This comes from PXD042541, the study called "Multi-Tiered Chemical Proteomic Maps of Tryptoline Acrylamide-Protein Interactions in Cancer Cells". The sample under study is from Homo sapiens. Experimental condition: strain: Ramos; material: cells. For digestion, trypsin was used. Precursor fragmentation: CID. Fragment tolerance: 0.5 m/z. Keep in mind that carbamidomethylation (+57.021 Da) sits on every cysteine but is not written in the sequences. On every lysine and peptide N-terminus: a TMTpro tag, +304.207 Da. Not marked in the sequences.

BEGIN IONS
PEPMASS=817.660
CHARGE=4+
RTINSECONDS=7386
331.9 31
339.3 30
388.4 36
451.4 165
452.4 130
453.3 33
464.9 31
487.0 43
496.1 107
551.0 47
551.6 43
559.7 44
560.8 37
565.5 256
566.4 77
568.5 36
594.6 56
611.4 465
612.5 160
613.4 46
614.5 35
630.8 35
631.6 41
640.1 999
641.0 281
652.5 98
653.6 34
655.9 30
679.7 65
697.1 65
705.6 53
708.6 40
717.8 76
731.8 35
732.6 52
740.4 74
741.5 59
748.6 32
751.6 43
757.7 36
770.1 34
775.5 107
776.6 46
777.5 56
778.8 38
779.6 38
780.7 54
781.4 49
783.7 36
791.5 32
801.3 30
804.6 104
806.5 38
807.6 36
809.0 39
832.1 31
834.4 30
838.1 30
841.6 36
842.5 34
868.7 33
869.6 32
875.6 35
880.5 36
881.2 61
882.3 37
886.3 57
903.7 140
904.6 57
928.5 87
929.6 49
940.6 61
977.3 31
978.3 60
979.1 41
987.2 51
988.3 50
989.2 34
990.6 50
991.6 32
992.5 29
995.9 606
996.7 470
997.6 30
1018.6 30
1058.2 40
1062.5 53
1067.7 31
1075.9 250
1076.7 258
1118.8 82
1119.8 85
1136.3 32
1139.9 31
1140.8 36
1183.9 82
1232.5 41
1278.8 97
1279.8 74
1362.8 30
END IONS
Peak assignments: 451.4 [y1], 496.1 [b6 2+], 565.5 [b2], 566.4 [b2 iso1], 611.4 [y2], 612.5 [y2 iso1], 640.1 [b8 2+], 740.4 [y3], 775.5 [b4], 776.6 [b4 iso1], 841.6 [y4], 903.7 [b5], 904.6 [b5 iso1], 928.5 [y5], 990.6 [b6], 991.6 [b6 iso1], 995.9 [y16 2+], 1075.9 [y17 2+], 1118.8 [b7], 1278.8 [b8], 1279.8 [b8 iso1]
Plausible peptides:
- FLPLQSQCPEGAGDAVMYASTECK, near certain
Modified residues: only the fixed ones
Formula: C129[13C]14H225N31[15N]4O45S3
Monoisotopic mass: 3266.5907 Da
Share of listed intensity explained: 47%
Bond coverage: 11 of 23
Neutral mass: 3266.611 Da